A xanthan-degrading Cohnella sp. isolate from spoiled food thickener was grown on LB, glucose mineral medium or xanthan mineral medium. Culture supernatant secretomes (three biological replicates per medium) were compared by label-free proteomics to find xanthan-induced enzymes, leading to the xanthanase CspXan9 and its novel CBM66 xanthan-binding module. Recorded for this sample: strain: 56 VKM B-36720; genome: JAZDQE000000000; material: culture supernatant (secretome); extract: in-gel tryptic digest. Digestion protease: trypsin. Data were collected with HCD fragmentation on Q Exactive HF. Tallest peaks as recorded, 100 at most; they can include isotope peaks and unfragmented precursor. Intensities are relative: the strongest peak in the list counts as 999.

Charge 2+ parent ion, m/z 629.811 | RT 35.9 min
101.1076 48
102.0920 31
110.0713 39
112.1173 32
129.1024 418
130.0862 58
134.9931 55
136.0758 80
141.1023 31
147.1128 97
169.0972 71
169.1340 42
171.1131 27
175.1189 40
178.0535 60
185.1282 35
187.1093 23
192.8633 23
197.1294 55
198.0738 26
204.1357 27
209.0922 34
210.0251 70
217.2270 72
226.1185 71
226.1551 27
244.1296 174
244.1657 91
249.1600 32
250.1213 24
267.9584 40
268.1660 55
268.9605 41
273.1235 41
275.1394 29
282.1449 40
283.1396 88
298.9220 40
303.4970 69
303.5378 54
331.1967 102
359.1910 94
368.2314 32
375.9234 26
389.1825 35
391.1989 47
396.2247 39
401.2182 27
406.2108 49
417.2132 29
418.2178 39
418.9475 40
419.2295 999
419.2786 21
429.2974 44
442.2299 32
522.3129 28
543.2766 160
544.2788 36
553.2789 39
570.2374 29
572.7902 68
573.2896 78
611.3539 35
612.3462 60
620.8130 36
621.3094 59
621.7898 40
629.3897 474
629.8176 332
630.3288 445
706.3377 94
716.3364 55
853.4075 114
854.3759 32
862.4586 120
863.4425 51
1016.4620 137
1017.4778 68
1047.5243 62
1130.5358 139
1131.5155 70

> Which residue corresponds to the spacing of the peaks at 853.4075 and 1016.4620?
gap=163.0545; residue=tyrosine (Y); residue mass=163.0633

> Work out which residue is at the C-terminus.
Lysine, written K.

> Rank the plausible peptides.
KNYFYPDSPK
Estimated probability: 99%

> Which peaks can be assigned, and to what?
147.1128 y(1), 244.1657 y(2), 331.1967 y(3), 543.2766 y(5), 706.3377 y(6), 853.4075 y(7), 1016.4620 y(8), 406.2108 b(3), 553.2789 b(4), 716.3364 b(5), 129.1024 y(1)-H2O, 130.0862 y(1)-NH3, 226.1551 y(2)-H2O, 226.1185 b(2)-NH3, 389.1825 b(3)-NH3, 101.1076 a(1), 620.8130 precursor-H2O++, 136.0758 Y immonium, 544.2788 y(5) isotope

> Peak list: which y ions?
y1, y2, y3, y5, y6, y7 and y8.

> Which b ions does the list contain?
b3, b4 and b5.

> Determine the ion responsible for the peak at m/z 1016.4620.
The peak at m/z 1016.4620 belongs to y(8), i.e. the last 8 residues (YFYPDSPK), charge 1+.

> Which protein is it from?
Aspartyl/glutamyl-tRNA(Asn/Gln) amidotransferase subunit B (gatB, A0A3D9I3W4, Cohnella phaseoli), residues 80 to 89; the same sequence is also encoded elsewhere (other genes: 1).